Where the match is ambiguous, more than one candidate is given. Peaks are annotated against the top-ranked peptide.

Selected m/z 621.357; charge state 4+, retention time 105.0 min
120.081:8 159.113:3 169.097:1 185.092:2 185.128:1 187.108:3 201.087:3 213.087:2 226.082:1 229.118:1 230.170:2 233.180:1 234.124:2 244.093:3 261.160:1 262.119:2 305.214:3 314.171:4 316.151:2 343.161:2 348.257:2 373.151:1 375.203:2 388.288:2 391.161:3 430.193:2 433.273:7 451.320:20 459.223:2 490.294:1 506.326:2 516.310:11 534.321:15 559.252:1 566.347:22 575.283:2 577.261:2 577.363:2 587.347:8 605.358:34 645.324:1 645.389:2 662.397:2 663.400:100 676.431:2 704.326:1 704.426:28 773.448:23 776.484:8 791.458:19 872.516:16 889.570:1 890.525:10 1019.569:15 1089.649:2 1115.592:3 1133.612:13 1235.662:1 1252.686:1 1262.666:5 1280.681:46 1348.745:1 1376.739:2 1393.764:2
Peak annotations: y1 +K[+304.2071] = 451.320 | y2 +D = 566.347 | y3 +P = 663.400 | y4 +L = 776.484 | y5 +L = 889.570 | y7 +AE = 1089.649 | b1 +[+304.2071]-Q = 433.273 | b2 +T = 534.321 | b3 +A = 605.358 | b4 +V = 704.426 | b5 +S = 791.458 | b6 +V = 890.525 | b7 +E = 1019.569 | b8 +N = 1133.612 | b9 +F = 1280.681 | b10 +I = 1393.764 | y3-H2O = 645.389 | b2-H2O = 516.310 | b3-H2O = 587.347 | b5-H2O = 773.448 | b6-H2O = 872.516 | b8-H2O = 1115.592 | b9-H2O = 1262.666 | b10-NH3 = 1376.739 | a2 = 506.326 | a3 = 577.363 | a4 = 676.431 | a9 = 1252.686 | internal-VS-CO = 159.113 | internal-VS-H2O = 169.097 | internal-PD-CO = 185.092 | internal-IA = 185.128 | internal-VS = 187.108 | internal-AE = 201.087 | internal-PD = 213.087 | internal-EN-H2O = 226.082 | internal-VE = 229.118 | internal-NF-CO = 234.124 | internal-EN = 244.093 | internal-FI = 261.160 | internal-NF = 262.119 | internal-IAE = 314.171 | internal-SVE = 316.151 | internal-VEN = 343.161 | internal-ENF-H2O = 373.151 | internal-NFI = 375.203 | internal-ENF = 391.161 | internal-SVEN = 430.193 | imm. F = 120.081 | tag ion = 305.214
Putative peptide: [+304.2071]-QTAVSVENFIAELLPDK[+304.2071]
P(correct): 0.99
Modified residues: a TMTpro tag on the N-terminus and a TMTpro tag on K17
Matched intensity: 95%
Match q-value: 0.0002
Protein: Protein PRRC1 (Prrc1, Q3T1I4)
Residues: 324-340
Taxon: Rattus norvegicus

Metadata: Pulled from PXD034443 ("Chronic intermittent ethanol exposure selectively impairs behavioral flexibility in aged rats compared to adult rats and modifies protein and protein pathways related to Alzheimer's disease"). Biological source: Rattus norvegicus. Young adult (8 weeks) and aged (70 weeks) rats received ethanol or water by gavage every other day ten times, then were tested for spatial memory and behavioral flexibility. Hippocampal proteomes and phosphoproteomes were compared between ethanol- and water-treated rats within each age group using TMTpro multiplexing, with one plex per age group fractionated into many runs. Sample conditions: material: hippocampus; time: aged (70 weeks old at start); tmt mix: ethanol gavage and water gavage rats; fraction: 9. Enzymatic digestion was performed using trypsin. Mass spectrometer: Q Exactive HF.